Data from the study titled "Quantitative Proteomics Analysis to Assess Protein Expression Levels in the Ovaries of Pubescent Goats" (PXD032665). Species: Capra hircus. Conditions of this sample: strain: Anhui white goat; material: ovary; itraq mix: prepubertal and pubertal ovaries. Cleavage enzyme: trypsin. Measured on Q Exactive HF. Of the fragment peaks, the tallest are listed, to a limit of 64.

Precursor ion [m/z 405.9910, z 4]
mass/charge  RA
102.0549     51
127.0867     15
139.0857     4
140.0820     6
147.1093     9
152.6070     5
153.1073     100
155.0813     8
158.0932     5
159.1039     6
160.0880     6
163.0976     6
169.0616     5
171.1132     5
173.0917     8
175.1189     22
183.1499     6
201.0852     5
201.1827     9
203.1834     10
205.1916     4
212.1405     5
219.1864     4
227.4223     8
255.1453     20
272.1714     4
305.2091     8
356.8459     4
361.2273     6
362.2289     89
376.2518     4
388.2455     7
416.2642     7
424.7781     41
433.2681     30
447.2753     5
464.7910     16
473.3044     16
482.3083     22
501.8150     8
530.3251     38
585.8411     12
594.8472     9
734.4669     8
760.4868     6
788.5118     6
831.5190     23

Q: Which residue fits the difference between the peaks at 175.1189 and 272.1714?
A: The residue mass of proline (P) is 97.0528, which matches the gap of 97.0525.

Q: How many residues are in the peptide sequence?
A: Residues: 13.

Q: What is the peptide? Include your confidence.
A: (itraq8)-GAEGGPPLRPLPR
Estimated confidence: very high

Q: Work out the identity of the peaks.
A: 102.0549 Imm-E, 127.0867 int(GP-CO), 155.0813 int(GP), 158.0932 y1-NH3, 173.0917 int(AE-CO), 175.1189 y1, 201.0852 int(AE), 255.1453 y2-NH3, 272.1714 y2, 376.2518 y6 2+, 416.2642 y7-NH3 2+, 424.7781 y7 2+, 433.2681 b2, 464.7910 y8-NH3 2+, 473.3044 y8 2+, 482.3083 y4, 501.8150 y9 2+, 530.3251 y10 2+, 585.8411 y11-H2O 2+, 594.8472 y11 2+, 734.4669 y6-NH3, 831.5190 y7-NH3

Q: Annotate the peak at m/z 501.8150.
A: The signal at m/z 501.8150 corresponds to y9 2+, namely the last 9 residues (GPPLRPLPR), charge 2+.

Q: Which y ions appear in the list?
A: y1, y2, y4, y6, y7, y8, y9, y10 and y11.

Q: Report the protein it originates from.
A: Cation-independent mannose-6-phosphate receptor (A0A8C2PKM6), residues 2403 to 2415 (shared; other genes: 9).